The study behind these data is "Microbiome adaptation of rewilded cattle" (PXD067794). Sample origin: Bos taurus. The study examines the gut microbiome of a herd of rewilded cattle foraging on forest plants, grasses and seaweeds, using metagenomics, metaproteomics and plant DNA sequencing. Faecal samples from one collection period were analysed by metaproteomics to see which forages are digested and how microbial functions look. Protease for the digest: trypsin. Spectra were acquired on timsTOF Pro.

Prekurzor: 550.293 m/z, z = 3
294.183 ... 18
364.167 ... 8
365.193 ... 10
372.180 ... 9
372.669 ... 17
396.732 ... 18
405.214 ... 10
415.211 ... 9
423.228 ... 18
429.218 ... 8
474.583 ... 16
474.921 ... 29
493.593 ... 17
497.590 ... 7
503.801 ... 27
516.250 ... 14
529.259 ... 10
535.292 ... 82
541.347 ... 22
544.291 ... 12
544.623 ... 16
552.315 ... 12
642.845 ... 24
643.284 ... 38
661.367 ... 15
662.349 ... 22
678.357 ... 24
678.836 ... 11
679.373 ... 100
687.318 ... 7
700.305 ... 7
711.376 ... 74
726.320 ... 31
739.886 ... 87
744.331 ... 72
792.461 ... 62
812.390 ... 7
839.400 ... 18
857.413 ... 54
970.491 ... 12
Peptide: (+57.02)-LGHYDTLIQKEFK
How sure: medium, 80%
Runners-up: none close
Neutral mass: 1647.857 Da
Explained peaks: 294.183: y2, 365.193: b3, 372.669: b6^2+, 396.732: y6^2+, 405.214: y3-H2O, 423.228: y3, 474.583: y11^3+, 493.593: y12^3+, 503.801: y8^2+, 544.291: p-H2O^3+, 544.623: p-NH3^3+, 552.315: y9-H2O^2+, 642.845: y10^2+, 643.284: b5, 661.367: y5-H2O, 662.349: y5-NH3, 678.357: b11^2+, 679.373: y5, 711.376: y11^2+, 726.320: b6-H2O, 739.886: y12^2+, 744.331: b6, 792.461: y6, 839.400: b7-H2O, 857.413: b7, 970.491: b8